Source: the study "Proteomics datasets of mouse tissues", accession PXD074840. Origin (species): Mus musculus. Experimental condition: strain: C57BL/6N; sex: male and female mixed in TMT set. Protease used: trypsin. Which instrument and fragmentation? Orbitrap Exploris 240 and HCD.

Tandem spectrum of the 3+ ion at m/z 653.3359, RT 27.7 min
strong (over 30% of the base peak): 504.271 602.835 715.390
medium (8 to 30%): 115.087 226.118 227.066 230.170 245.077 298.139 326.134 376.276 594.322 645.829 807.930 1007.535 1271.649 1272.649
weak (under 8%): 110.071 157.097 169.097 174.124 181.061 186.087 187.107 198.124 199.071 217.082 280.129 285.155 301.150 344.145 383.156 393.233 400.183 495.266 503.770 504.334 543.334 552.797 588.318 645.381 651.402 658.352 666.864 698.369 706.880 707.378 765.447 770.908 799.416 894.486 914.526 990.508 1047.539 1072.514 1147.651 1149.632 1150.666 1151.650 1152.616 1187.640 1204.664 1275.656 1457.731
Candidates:
- EDVGQPQPGRENFQK[TMT6plex] | 99%
Modified residues: a TMT 6/10/11-plex tag on K15
Chemical formula: C81[13C]4H133N24[15N]O28
Calculated mass: 1956.9856 Da
Precursor error: +0.1 ppm
Cleavages seen: 10 of 14
Species: Mus musculus
Observed mass: 1956.986 Da
Stretches of unproven order: E1-D2, G4-Q5, P8-R10
Labelled peaks: 157.10 = internal-VG, 186.09 = internal-GQ, 198.12 = internal-QP-CO, 217.08 = a2, 226.12 = internal-QP, 227.07 = b2-H2O, 230.17 = intact tag, 245.08 = b2, 285.16 = internal-VGQ, 326.13 = b3-H2O, 344.15 = b3, 376.28 = y1, 383.16 = b4-H2O, 400.18 = internal-DVGQ, 504.33 = y2, 594.32 = y8-NH3++, 602.84 = y8++, 651.40 = y3, 658.35 = y9-NH3++, 666.86 = y9++, 706.88 = y10-NH3++, 707.38 = y10-NH3++ isotope, 715.39 = y10++, 765.45 = y4, 770.91 = y11-NH3++, 799.42 = y12-NH3++, 807.93 = y12++, 894.49 = y5, 1187.64 = y8-NH3, 1204.66 = y8